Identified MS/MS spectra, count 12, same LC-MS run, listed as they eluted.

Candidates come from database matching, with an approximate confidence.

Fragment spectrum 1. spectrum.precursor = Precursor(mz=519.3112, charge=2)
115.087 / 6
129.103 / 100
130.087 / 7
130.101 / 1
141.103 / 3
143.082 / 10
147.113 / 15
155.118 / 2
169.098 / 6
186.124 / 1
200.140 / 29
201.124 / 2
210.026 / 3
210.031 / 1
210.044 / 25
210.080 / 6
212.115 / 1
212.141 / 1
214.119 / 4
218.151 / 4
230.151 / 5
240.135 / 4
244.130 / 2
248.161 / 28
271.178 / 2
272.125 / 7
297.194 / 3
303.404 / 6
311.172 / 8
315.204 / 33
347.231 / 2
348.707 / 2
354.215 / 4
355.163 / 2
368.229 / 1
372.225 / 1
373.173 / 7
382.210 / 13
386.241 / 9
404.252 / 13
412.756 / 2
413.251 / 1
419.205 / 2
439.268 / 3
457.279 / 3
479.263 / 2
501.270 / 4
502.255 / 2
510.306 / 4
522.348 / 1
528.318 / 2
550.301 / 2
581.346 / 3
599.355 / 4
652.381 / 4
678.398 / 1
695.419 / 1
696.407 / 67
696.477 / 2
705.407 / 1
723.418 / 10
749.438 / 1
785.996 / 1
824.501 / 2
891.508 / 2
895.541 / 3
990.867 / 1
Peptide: AAAKPAAAAPAK
Chance of being right: 99%
Molecular formula: C46H80N14O13
From protein: dihydrolipoyllysine-residue acetyltransferase (Dlat, Q9VM14)
Species: Drosophila melanogaster
Residues whose order the peaks leave open: none
Peak assignments: 115.087 = a2, 129.103 = y1-H2O, 130.087 = y1-NH3, 143.082 = b2, 147.113 = y1, 186.124 = a3, 200.140 = y2-H2O, 201.124 = y2-NH3, 214.119 = b3, 218.151 = y2, 240.135 = int(PAA), 271.178 = int(AAK), 297.194 = y3-H2O, 311.172 = int(PAAA), 315.204 = y3, 348.707 = y8²⁺, 368.229 = y4-H2O, 382.210 = int(PAAAA), 386.241 = y4, 412.756 = y9²⁺, 439.268 = b5, 457.279 = y5, 479.263 = int(PAAAAP), 510.306 = b6, 528.318 = y6, 581.346 = b7, 599.355 = y7, 652.381 = b8, 695.419 = a9, 696.407 = y8, 705.407 = b9-H2O, 723.418 = b9, 824.501 = y9, 891.508 = b11, 895.541 = y10

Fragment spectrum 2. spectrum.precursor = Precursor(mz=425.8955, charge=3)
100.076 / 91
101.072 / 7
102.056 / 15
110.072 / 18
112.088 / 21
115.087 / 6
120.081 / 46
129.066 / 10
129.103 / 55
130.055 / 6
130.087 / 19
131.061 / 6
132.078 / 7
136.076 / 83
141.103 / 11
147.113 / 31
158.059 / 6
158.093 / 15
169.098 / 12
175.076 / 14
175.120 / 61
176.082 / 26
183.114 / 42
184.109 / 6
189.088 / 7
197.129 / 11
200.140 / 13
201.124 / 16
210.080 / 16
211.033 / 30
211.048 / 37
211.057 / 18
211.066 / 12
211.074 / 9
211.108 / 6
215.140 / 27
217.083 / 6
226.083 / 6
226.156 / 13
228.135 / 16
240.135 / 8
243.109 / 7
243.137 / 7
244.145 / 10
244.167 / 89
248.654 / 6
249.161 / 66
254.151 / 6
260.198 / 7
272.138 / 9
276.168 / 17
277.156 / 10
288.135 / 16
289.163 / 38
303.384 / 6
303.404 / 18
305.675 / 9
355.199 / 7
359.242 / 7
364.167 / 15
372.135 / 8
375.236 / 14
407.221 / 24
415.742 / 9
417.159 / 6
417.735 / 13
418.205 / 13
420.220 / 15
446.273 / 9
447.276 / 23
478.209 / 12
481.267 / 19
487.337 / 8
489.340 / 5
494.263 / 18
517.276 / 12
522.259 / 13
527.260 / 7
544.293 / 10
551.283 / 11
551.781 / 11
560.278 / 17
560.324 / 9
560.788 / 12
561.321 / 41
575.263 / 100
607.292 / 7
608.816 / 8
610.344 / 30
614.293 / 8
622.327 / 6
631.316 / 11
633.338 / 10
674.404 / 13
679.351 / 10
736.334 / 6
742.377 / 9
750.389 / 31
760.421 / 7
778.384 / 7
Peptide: RANRFNVENR
Chance of being right: 99%
Molecular formula: C52H86N22O16
From protein: NADH dehydrogenase [ubiquinone] 1 alpha subcomplex assembly factor 4 (NdufAF4, Q9VH39)
Species: Drosophila melanogaster
Residues whose order the peaks leave open: A2-R4
Peak assignments: 102.056 = imm(E), 112.088 = imm(R-NH3), 120.081 = imm(F), 158.093 = y1-NH3, 175.120 = y1, 272.138 = y2-NH3, 289.163 = y2, 418.205 = y3, 420.220 = precursor-NH3³⁺, 481.267 = b4-NH3, 494.263 = b8²⁺, 517.276 = y4, 551.283 = b9²⁺, 551.781 = y9-NH3²⁺, 560.278 = y9²⁺, 614.293 = y5-NH3, 631.316 = y5, 742.377 = b6-NH3, 778.384 = y6

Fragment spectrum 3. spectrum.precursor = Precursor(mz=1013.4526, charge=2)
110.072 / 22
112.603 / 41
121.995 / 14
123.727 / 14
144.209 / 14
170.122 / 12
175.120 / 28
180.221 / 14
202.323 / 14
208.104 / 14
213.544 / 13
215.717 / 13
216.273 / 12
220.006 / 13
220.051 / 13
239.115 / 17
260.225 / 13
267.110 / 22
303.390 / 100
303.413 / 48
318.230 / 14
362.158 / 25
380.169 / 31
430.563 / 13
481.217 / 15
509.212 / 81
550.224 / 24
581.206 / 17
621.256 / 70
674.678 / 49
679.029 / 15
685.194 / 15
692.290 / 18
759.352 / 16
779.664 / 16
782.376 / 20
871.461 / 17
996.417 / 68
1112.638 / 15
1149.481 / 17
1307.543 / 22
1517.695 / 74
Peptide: NQHEPISADHDLYSEDR
Chance of being right: 90%
Molecular formula: C84H124N26O33
Residues whose order the peaks leave open: N1-H3, P5-I6, S7-A8, D9-D11, L12-D16
Peak assignments: 110.072 = imm(H), 175.120 = y1, 362.158 = b3-H2O, 380.169 = b3, 481.217 = a4, 509.212 = b4, 759.352 = y13²⁺, 782.376 = y6, 1149.481 = y9, 1307.543 = y11, 1517.695 = y13

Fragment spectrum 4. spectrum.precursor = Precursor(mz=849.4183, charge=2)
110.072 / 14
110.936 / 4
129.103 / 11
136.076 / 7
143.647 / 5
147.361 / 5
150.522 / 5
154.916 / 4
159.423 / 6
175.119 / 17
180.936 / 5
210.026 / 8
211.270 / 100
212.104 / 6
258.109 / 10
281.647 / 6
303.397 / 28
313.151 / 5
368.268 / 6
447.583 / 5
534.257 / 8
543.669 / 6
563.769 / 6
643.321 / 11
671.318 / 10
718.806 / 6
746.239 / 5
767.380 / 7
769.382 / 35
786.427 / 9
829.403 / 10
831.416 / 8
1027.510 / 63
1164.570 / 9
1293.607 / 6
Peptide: YIQEHPTPEELADR
Chance of being right: 90%
Molecular formula: C74H112N20O26
Residues whose order the peaks leave open: Y1-Q3, P6-T7, P8-D13
Peak assignments: 110.072 = imm(H), 136.076 = imm(Y), 175.119 = y1, 534.257 = b4, 643.321 = a5, 671.318 = b5, 829.403 = y7, 1027.510 = y9, 1164.570 = y10, 1293.607 = y11

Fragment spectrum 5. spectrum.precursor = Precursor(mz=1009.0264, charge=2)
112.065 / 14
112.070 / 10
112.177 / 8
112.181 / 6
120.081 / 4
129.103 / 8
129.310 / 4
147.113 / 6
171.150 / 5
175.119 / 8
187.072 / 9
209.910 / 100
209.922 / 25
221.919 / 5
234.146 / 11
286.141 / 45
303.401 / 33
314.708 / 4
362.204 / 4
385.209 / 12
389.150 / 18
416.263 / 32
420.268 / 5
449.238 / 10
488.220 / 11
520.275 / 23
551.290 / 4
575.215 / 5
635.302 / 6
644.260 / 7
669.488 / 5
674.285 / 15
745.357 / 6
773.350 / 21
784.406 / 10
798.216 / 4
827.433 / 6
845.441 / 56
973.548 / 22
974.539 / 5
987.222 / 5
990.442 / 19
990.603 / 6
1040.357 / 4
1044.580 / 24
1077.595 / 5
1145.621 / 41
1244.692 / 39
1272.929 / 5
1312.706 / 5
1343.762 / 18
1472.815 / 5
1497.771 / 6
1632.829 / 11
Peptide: GEVVC[+57.0215]EVVTAKPLDASQSK
Chance of being right: 99%
Molecular formula: C85H145N23O31S
Residues whose order the peaks leave open: G1-E2, A10-K11, P12-L13
Peak assignments: 129.103 = y1-H2O, 147.113 = y1, 187.072 = b2, 234.146 = y2, 286.141 = b3, 362.204 = y3, 385.209 = b4, 389.150 = int(VC[+57.0215]E), 449.238 = y4, 488.220 = int(EVVC[+57.0215]), 520.275 = y5, 635.302 = y6, 674.285 = b6, 745.357 = a7, 773.350 = b7, 827.433 = y8-H2O, 845.441 = y8, 1044.580 = y10, 1145.621 = y11, 1244.692 = y12, 1343.762 = y13, 1472.815 = y14, 1497.771 = b14, 1632.829 = y15

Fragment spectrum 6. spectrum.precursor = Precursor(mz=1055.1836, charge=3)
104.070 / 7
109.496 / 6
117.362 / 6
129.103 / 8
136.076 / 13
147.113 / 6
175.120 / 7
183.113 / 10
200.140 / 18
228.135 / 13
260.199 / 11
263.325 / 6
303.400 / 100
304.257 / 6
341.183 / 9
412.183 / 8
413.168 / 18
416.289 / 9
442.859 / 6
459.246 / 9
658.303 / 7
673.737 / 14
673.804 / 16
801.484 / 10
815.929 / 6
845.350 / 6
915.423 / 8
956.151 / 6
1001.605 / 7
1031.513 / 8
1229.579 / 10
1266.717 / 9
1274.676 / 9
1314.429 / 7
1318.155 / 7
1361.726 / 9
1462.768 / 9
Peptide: QVSDVEPDKWSSDVETSDGTSIKQEGVLK
Chance of being right: 90%
Molecular formula: C134H215N35O53
From protein: Putative cuticle protein LCP6 (Lcp6, P92184)
Species: Drosophila melanogaster
Residues whose order the peaks leave open: Q1-V2, S3-V5, P7-E15, D18-T20, S21-I22, K23-E25, G26-V27
Peak assignments: 129.103 = y1-H2O, 147.113 = y1, 200.140 = a2, 228.135 = b2, 260.199 = y2, 341.183 = int(PDK), 412.183 = b4-H2O, 413.168 = b4-NH3, 416.289 = y4, 658.303 = b6, 801.484 = y7, 1001.605 = y9, 1274.676 = y12, 1318.155 = y24²⁺, 1361.726 = y13, 1462.768 = y14

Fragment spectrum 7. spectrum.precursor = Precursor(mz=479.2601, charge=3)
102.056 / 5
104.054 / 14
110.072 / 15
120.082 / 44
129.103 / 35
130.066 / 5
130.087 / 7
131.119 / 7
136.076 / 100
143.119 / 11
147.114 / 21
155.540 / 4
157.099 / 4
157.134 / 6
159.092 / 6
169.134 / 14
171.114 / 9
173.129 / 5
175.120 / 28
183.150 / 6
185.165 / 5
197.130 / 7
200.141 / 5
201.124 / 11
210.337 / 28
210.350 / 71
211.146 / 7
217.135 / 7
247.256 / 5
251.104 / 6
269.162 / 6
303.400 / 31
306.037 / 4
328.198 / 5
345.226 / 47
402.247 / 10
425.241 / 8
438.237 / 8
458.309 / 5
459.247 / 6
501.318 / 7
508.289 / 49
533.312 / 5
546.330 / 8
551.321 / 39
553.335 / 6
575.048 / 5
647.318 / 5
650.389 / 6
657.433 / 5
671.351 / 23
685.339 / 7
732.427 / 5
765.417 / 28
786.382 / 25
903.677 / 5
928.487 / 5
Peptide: [-17.0265]-QTKPLVDYYGLR
Chance of being right: 99%
Molecular formula: C67H102N16O19
From protein: Adenylate kinase 2 (Ak2, Q9U915)
Species: Drosophila melanogaster
Residues whose order the peaks leave open: Q1-P4, G10-L11
Peak assignments: 136.076 = imm(Y), 143.119 = int(GL-CO), 171.114 = int(GL), 175.120 = y1, 183.150 = int(PL-CO), 211.146 = int(PL), 328.198 = y3-NH3, 345.226 = y3, 425.241 = int(PLVD), 438.237 = b4, 508.289 = y4, 533.312 = b5-H2O, 551.321 = b5, 650.389 = b6, 671.351 = y5, 765.417 = b7, 786.382 = y6, 928.487 = b8

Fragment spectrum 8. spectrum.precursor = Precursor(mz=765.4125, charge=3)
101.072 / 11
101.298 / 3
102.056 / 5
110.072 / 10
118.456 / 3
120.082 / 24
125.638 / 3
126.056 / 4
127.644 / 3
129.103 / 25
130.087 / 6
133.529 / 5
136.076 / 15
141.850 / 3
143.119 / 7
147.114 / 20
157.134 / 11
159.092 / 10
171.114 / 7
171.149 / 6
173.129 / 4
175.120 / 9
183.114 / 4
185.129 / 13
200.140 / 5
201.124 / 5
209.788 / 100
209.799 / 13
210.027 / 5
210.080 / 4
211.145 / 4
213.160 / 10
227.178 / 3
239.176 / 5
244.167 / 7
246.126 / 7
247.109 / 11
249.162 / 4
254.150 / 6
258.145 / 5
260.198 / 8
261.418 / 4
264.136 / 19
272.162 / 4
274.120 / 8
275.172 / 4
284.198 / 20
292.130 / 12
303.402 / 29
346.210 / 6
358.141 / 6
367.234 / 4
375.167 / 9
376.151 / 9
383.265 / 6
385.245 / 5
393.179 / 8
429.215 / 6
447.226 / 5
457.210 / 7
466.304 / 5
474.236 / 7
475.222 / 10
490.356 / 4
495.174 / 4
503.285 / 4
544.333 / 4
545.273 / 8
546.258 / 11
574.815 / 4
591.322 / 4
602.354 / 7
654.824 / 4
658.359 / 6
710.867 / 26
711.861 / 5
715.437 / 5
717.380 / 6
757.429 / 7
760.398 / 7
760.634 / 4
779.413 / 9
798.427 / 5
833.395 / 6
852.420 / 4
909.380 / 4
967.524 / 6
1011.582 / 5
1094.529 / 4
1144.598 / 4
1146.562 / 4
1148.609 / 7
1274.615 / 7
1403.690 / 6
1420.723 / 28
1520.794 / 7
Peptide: QYTVALVVPNQNHLEELAQK
Chance of being right: 90%
Molecular formula: C102H164N28O32
Residues whose order the peaks leave open: Q1-Y2, V4-V7, P9-N12, H13-L14, E15-L17
Peak assignments: 101.072 = a1, 102.056 = imm(E), 110.072 = imm(H), 129.103 = y1-H2O, 130.087 = y1-NH3, 136.076 = imm(Y), 147.114 = y1, 254.150 = int(TVA-H2O), 258.145 = y2-NH3, 264.136 = a2, 272.162 = int(TVA), 274.120 = b2-H2O, 275.172 = y2, 284.198 = int(VAL), 292.130 = b2, 346.210 = y3, 375.167 = b3-H2O, 376.151 = b3-NH3, 383.265 = int(VALV), 385.245 = int(TVAL), 393.179 = b3, 474.236 = b4-H2O, 475.222 = b4-NH3, 545.273 = b5-H2O, 546.258 = b5-NH3, 658.359 = b6-H2O, 710.867 = y12²⁺, 717.380 = y6, 757.429 = b7-H2O, 760.398 = y13²⁺, 967.524 = y8, 1403.690 = y12-NH3, 1420.723 = y12

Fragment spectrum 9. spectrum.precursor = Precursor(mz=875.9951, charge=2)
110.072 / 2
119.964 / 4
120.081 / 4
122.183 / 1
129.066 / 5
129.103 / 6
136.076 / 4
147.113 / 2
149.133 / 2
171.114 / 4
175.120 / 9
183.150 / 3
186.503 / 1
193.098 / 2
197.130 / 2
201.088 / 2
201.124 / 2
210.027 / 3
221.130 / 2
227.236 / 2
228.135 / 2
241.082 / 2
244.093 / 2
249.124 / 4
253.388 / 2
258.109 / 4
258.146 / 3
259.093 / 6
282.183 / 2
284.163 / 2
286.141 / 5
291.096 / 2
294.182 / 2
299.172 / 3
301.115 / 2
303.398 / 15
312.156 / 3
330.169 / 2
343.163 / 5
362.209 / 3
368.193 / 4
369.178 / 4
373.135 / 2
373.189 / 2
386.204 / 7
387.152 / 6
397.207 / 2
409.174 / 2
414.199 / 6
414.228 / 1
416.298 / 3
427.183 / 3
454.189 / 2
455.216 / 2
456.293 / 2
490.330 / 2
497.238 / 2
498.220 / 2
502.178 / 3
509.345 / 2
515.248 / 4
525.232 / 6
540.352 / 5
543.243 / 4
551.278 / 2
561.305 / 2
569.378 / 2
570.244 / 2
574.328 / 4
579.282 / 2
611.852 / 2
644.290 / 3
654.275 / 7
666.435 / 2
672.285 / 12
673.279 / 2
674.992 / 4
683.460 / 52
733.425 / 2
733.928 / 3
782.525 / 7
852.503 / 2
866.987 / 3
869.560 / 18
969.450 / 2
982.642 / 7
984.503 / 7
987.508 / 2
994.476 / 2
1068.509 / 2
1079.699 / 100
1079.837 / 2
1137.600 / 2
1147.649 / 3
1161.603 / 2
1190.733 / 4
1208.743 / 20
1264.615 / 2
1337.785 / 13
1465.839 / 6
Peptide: DGIGAEEPISVPGLLKR
Chance of being right: 99%
Molecular formula: C77H131N21O25
From protein: Very long-chain-fatty-acid--CoA ligase bubblegum (bgm, Q9V3S9)
Species: Drosophila melanogaster
Residues whose order the peaks leave open: D1-I3, P12-L14, L15-K16
Peak assignments: 129.066 = int(GA), 171.114 = int(GI), 175.120 = y1, 197.130 = int(VP), 201.088 = int(AE), 201.124 = int(IS), 228.135 = int(GIG), 241.082 = int(EE-H2O), 258.109 = int(GAE), 258.146 = a3, 259.093 = int(EE), 284.163 = int(SVP), 286.141 = b3, 299.172 = int(GIGA), 343.163 = b4, 386.204 = a5, 387.152 = int(GAEE), 414.199 = b5, 416.298 = y3, 427.183 = int(AEEP), 509.345 = int(PGLLK), 515.248 = a6, 525.232 = b6-H2O, 540.352 = y10²⁺, 543.243 = b6, 569.378 = y5-NH3, 644.290 = a7, 654.275 = b7-H2O, 666.435 = y6-NH3, 672.285 = b7, 683.460 = y6, 733.425 = y14²⁺, 733.928 = y14²⁺ 13C, 782.525 = y7, 866.987 = precursor-H2O²⁺, 869.560 = y8, 969.450 = b10, 982.642 = y9, 1079.699 = y10, 1190.733 = y11-H2O, 1208.743 = y11, 1337.785 = y12, 1465.839 = y14

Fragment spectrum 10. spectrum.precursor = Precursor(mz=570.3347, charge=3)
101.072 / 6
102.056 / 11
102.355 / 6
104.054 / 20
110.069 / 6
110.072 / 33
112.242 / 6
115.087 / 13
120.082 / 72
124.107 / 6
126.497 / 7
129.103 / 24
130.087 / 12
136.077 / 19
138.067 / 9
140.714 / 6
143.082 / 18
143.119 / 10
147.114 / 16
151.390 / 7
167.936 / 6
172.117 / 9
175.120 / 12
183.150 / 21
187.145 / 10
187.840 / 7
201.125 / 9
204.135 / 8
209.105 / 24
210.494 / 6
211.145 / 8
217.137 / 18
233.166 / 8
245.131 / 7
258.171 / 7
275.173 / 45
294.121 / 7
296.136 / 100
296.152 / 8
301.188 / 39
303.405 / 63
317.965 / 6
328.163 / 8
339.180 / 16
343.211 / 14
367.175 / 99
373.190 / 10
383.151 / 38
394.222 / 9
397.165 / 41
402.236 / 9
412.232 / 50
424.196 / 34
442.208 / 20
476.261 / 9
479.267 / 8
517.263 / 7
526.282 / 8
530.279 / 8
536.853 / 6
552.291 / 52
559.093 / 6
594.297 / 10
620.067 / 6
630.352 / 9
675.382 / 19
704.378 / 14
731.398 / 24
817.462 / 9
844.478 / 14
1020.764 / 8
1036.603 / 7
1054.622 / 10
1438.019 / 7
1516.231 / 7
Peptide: AAGGAILTPLITLDTPGK
Chance of being right: 90%
Molecular formula: C77H133N19O24
Residues whose order the peaks leave open: G3-A5, I6-T8, P9-L10
Peak assignments: 115.087 = a2, 129.103 = y1-H2O, 130.087 = y1-NH3, 143.082 = b2, 147.114 = y1, 204.135 = y2, 301.188 = y3, 328.163 = b5, 402.236 = y4, 517.263 = y5, 630.352 = y6, 731.398 = y7, 844.478 = y8, 1036.603 = y10-H2O, 1054.622 = y10

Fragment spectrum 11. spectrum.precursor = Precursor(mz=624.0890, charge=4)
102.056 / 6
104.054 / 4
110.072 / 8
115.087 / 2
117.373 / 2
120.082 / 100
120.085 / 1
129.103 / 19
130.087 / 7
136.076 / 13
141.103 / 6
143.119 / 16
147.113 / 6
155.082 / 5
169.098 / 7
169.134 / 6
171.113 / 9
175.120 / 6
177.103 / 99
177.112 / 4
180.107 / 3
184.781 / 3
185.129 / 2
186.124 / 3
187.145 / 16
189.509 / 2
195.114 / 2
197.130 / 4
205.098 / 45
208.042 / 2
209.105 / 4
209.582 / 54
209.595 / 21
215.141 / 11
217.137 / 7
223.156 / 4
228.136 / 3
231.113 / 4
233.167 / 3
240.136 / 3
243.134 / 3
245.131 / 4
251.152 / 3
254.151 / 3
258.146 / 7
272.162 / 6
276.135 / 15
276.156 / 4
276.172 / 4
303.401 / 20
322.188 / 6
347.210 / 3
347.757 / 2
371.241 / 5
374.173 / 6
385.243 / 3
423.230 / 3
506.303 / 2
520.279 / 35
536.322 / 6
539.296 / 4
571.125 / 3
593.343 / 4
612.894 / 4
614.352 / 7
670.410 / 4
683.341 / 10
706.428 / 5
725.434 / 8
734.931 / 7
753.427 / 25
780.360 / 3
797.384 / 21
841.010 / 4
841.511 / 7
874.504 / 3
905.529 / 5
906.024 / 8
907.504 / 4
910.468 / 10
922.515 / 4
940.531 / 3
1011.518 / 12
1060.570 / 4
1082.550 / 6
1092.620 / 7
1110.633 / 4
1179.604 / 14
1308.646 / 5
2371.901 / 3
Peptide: GFAVTLAHIFKEPATINYPFEK
Chance of being right: 99%
Molecular formula: C120H177N27O31
From protein: NADH dehydrogenase (ubiquinone) 23 kDa subunit (ND-23, Q9VF27)
Species: Drosophila melanogaster
Residues whose order the peaks leave open: G1-F2, V4-K11
Peak assignments: 102.056 = imm(E), 110.072 = imm(H), 120.082 = imm(F), 129.103 = y1-H2O, 130.087 = y1-NH3, 136.076 = imm(Y), 141.103 = int(PA-CO), 143.119 = int(AV-CO), 147.113 = y1, 169.098 = int(PA), 171.113 = int(AV), 177.103 = a2, 185.129 = int(LA), 187.145 = int(TL-CO), 197.130 = int(TL-H2O), 205.098 = b2, 209.105 = int(AH), 215.141 = int(TL), 223.156 = int(HI-CO), 228.136 = int(IN), 245.131 = int(PF), 251.152 = int(HI), 254.151 = int(AVT-H2O), 258.146 = y2-H2O, 272.162 = int(AVT), 276.135 = b3, 276.156 = y2, 276.172 = int(FK), 322.188 = int(LAH), 374.173 = int(PFE), 385.243 = int(AVTL), 423.230 = y3, 520.279 = y4, 593.343 = b11²⁺, 683.341 = y5, 780.360 = y6-NH3, 797.384 = y6, 910.468 = y7, 1011.518 = y8, 1082.550 = y9, 1179.604 = y10, 1308.646 = y11

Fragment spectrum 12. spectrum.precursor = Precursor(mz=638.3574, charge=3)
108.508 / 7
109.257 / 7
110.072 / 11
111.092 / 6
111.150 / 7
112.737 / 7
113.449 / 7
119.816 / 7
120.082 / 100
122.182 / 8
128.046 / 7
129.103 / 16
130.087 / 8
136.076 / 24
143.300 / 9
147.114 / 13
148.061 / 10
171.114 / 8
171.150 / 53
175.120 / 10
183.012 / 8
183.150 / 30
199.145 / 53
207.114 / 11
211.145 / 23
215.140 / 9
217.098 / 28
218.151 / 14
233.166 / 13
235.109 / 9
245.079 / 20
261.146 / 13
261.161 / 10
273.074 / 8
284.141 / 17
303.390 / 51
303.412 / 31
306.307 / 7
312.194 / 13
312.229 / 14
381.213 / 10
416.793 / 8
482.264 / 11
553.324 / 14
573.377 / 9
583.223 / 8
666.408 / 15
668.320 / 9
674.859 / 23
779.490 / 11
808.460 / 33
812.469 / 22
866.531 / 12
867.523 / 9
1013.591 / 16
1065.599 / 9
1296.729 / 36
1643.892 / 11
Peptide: FSAPLTPWFSLILQHR
Chance of being right: 99%
Molecular formula: C93H137N23O21
Residues whose order the peaks leave open: F1-S2, A3-T6, P7-W8, L13-H15
Peak assignments: 110.072 = imm(H), 120.082 = imm(F), 175.120 = y1, 207.114 = a2, 217.098 = b2-H2O, 235.109 = b2, 312.194 = int(PLT), 553.324 = y4, 666.408 = y5, 779.490 = y6, 866.531 = y7, 1013.591 = y8, 1296.729 = y10

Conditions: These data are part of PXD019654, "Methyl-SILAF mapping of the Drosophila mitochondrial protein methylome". Origin (species): Drosophila melanogaster. Digestion: trypsin. Note that fragmentation was by HCD.